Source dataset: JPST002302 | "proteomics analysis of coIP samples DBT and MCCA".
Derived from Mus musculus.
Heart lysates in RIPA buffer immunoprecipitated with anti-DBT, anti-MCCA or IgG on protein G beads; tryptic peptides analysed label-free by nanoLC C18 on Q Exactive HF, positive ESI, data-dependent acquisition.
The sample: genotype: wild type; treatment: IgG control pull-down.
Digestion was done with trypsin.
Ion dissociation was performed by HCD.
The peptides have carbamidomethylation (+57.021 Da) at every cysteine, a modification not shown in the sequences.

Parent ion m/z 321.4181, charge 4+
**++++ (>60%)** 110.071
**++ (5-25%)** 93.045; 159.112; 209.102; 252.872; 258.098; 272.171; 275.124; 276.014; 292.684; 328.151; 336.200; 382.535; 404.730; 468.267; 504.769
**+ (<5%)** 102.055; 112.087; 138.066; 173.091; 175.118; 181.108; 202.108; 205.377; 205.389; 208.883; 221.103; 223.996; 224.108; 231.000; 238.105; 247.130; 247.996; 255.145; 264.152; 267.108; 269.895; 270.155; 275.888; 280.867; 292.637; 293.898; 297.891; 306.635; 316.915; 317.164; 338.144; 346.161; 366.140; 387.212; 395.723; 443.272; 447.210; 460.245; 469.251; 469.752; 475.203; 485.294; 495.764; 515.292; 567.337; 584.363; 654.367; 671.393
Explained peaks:
imm(E) 102.06
imm(H) 110.07
imm(R-NH3) 112.09
b2++ 138.07
y1 175.12
internal-HA-CO 181.11
internal-HA 209.10
b4++ 238.11
a2 247.13
y2-NH3 255.15
internal-EH 267.11
y7+++ 270.16
y2 272.17
b2 275.12
y5++ 292.68
b5++ 306.64
precursor-H2O++++ 316.92
precursor-NH3++++ 317.16
b3-H2O 328.15
y6++ 336.20
internal-HAE 338.14
b3 346.16
y10+++ 382.54
y7-H2O++ 395.72
y7++ 404.73
a4 447.21
y8-H2O++ 460.25
y4-NH3 468.27
y8++ 469.25
y8++ isotope 469.75
b4 475.20
y4 485.29
y9-H2O++ 495.76
y9++ 504.77
y5-NH3 567.34
y5 584.36
y6-NH3 654.37
y6 671.39
Match: HHAEHSVGRPR
Match confidence: very strong, 99%
Monoisotopic mass: 1281.6439 Da; Intensity explained: 75%; Protein: Fibronectin (Fn1, P11276); Species: Mus musculus; Precursor neutral mass: 1281.643 Da